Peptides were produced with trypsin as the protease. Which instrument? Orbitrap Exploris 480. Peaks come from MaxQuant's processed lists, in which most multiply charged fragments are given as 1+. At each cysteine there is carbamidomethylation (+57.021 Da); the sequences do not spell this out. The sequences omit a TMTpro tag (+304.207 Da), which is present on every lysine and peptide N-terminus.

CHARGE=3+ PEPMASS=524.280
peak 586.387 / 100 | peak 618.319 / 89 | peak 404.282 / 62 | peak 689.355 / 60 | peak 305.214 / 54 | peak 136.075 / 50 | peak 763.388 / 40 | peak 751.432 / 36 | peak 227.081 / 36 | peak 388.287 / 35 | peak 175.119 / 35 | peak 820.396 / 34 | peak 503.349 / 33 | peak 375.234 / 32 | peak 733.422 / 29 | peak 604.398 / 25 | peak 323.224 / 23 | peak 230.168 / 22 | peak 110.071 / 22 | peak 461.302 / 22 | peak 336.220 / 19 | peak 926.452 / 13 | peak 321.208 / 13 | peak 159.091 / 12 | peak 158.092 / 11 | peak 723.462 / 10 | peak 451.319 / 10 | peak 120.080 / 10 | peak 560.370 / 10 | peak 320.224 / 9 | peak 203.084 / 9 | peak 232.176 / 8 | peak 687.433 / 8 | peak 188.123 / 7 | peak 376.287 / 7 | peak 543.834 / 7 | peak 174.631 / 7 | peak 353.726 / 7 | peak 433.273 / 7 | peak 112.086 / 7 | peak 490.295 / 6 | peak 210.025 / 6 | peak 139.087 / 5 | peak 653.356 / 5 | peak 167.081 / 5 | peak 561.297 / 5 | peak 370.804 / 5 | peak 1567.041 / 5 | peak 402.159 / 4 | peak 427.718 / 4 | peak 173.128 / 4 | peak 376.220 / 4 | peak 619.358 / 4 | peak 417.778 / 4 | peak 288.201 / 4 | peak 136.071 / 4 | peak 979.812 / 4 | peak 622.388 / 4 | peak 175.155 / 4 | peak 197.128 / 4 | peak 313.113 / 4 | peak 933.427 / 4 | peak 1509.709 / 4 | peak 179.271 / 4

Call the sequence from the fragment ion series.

The precursor, m/z 524.280 with charge state 3+, has neutral mass 1569.818 Da.

Start at 19.018 (water plus a proton) and follow the y series from the C-terminus:
y1 175.119: +156.101 = R
y2 288.201: +113.082 = L/I
y3 375.234: +87.033 = S
y 561.297: +186.063 = possibly W, or A + D, or E + G (order not shown)
y 618.319: +57.022 = G
y 689.355: +71.036 = A
y 820.396: +131.041 = M
How far from the last y ion to MH+? 750.43 = a gap, not read here

Start at 1.007 (a proton) and follow the b series from the N-terminus:
b1 404.282: +403.275 = V with the terminal +304.21
b2 503.349: +99.067 = V
b3 604.398: +101.049 = T
b4 751.432: +147.034 = M(+15.99)

Result: VVTM(+15.99)MAG{186.063}SLR, incomplete where a mass is shown. Each L may be isoleucine.

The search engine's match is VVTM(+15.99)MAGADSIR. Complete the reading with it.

The gap of 186.063 is AD, calculated 186.064.
The whole peptide comes to 1569.818 Da, against 1569.818 measured.

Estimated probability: 99%
Peaks accounted for:
175.119: y1
288.201: y2
375.234: y3
188.123: y3^2
561.297: y5
618.319: y6
689.355: y7
820.396: y8
404.282: b1
503.349: b2
604.398: b3
751.432: b4
158.092: y1-NH3
586.387: b3-H2O
687.433: b4-CH4SO
733.422: b4-H2O
376.287: a1
203.084: MA internal
112.086: imm. R-NH3
305.214: whole tag